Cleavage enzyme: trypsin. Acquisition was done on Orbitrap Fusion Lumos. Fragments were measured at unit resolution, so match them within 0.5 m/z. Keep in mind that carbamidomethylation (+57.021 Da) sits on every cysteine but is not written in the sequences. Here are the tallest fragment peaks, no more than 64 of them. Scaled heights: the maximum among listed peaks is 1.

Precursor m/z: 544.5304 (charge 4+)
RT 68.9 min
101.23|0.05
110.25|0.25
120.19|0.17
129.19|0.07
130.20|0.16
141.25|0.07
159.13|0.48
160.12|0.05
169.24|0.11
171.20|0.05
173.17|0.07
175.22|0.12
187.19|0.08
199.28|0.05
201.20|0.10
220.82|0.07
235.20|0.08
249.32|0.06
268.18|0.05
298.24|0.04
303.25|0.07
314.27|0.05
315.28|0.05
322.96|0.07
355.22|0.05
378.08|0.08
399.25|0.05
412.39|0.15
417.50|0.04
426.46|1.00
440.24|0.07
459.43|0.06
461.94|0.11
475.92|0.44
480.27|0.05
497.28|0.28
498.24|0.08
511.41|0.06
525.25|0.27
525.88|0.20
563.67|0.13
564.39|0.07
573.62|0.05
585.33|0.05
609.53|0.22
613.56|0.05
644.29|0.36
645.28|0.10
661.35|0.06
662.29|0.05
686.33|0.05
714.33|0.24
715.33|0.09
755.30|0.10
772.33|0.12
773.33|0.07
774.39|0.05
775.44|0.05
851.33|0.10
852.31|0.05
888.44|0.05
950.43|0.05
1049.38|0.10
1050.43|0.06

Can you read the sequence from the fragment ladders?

The precursor appears at m/z 544.5304 with charge 4+; its neutral mass is 2174.092 Da.

With water plus a proton (19.018) as the starting point, the y ladder from the C-terminus reads:
y1 175.22: +156.20 = R
y2 303.25: +128.03 = K/Q
y3 440.24: +136.99 = H
y4 497.28: +57.04 = G
y5 644.29: +147.01 = F
y6 772.33: +128.04 = K/Q
Gap from the last y ion to MH+: 1402.77 = a gap of unknown composition

b series, read from the N-terminus, starting from a proton (1.007):
b? 399.25: +398.24 = a gap of unknown composition
b? 585.33: +186.08 = W
b? 714.33: +129.00 = E
b? 851.33: +137.00 = H
b? 950.43: +99.10 = V
b? 1049.38: +98.95 = V

The complement of y 772.33 lies 354.40 from b 1049.38: a gap of unknown composition

Partial sequence: (398.24 Da)WEHVV(354.40 Da)(K/Q)FGH(K/Q)R.

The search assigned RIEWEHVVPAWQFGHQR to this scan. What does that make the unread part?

RIE accounts for the 398.24 gap (calc. 398.228).
PAW accounts for the 354.40 gap (calc. 354.169).
Calculated mass 2174.092 Da; observed 2174.092 Da.

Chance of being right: 99%
Peaks accounted for: 175.22: y1, 303.25: y2, 440.24: y3, 497.28: y4, 644.29: y5, 772.33: y6, 563.67: y9^2, 613.56: y10^2, 399.25: b3, 585.33: b4, 714.33: b5, 851.33: b6, 426.46: b6^2, 950.43: b7, 475.92: b7^2, 1049.38: b8, 525.25: b8^2, 609.53: b10^2, 755.30: y6-NH3, 129.19: a1, 110.25: immonium H, 120.19: immonium F, 159.13: immonium W, 498.24: y4 isotope, 645.28: y5 isotope, 715.33: b5 isotope, 773.33: y6 isotope, 852.31: b6 isotope, 1050.43: b8 isotope